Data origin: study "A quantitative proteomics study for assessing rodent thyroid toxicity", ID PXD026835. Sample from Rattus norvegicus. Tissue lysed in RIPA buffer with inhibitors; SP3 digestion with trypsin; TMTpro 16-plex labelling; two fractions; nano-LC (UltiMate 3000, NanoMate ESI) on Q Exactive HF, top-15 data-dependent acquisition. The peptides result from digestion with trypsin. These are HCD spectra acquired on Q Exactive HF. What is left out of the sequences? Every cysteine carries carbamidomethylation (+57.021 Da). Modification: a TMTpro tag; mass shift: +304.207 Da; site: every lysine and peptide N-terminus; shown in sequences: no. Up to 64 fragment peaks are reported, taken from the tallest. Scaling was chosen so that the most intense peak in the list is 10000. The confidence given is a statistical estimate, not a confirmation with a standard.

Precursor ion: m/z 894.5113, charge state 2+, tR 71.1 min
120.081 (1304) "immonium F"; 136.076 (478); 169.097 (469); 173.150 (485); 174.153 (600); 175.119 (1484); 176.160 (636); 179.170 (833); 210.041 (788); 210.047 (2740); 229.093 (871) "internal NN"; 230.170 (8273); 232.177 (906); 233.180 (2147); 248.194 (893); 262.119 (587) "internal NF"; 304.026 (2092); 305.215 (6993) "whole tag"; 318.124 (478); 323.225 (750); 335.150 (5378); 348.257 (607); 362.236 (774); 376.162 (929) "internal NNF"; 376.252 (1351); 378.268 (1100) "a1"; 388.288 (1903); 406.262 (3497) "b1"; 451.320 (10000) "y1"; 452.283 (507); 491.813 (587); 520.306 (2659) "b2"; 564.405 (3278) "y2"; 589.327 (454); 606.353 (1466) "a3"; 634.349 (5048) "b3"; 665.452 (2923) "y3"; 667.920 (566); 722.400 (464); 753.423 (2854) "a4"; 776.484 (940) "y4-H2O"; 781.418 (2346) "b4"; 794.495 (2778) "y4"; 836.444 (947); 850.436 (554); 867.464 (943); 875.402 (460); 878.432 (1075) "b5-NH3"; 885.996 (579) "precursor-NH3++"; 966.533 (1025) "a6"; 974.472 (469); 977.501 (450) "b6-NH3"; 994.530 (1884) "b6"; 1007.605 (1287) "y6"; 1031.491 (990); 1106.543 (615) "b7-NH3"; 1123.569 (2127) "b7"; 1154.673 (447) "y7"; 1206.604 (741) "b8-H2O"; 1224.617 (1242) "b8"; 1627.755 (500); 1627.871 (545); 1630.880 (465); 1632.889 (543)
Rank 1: TNNFNVETLK
Confidence: confident
Molecular formula: C67[13C]14H132N16[15N]4O24; Error: +0.3 ppm; Backbone bonds with an ion: 8 of 9; Residues the ladder does not order: N5-V6